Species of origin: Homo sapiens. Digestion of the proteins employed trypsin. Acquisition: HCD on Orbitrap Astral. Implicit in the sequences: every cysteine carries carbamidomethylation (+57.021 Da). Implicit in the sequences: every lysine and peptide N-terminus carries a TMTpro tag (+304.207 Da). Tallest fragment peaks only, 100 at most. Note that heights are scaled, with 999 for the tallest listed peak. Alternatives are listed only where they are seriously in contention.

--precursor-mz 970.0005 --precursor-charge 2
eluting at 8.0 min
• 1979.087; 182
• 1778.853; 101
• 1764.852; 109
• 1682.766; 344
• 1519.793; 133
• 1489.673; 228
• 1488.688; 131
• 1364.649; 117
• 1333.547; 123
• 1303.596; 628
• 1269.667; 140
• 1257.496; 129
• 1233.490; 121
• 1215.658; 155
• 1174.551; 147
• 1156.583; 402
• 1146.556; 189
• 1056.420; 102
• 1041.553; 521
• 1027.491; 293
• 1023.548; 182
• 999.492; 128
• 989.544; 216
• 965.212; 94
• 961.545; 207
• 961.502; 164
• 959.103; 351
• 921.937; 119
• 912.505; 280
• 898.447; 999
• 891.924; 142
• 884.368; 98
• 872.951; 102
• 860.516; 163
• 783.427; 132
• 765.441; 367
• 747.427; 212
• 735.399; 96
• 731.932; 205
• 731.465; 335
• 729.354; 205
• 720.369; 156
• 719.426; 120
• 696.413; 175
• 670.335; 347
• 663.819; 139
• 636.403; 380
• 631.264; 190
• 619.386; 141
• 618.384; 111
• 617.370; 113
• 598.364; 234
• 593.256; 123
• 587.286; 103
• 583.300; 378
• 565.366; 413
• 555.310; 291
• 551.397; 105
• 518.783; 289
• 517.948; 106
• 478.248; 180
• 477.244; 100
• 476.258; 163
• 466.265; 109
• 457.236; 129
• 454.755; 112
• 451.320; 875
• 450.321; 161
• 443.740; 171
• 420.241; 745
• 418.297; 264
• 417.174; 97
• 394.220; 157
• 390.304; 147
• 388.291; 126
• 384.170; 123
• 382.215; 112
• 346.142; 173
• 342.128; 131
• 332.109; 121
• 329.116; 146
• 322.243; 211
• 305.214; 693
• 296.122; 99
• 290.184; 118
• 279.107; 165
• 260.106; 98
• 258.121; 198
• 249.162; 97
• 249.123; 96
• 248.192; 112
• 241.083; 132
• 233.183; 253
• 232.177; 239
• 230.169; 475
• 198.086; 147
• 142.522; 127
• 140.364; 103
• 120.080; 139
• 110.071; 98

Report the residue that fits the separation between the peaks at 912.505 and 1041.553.
The separation is 129.048, consistent with glutamate (E) at residue mass 129.043.

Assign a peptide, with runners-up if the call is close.
DYSLDEFEANK
Match probability: 99%

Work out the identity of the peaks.
120.080 = F immonium; 305.214 = whole tag; 420.241 = b1; 451.320 = y1; 555.310 = a2; 565.366 = y2; 583.300 = b2; 636.403 = y3; 670.335 = b3; 747.427 = y4-H2O; 765.441 = y4; 783.427 = b4; 898.447 = b5; 912.505 = y5; 961.502 = prec-NH3²⁺; 999.492 = a6; 1023.548 = y6-H2O; 1027.491 = b6; 1041.553 = y6; 1146.556 = a7; 1156.583 = y7; 1174.551 = b7; 1269.667 = y8; 1303.596 = b8; 1488.688 = b10

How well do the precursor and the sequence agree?
By calculation the m/z is 970.0007, which means an error of -0.2 ppm.

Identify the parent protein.
Myoferlin (MYOF, Q9NZM1), residues 1704 to 1714.

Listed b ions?
b1, b2, b3, b4, b5, b6, b7, b8 and b10.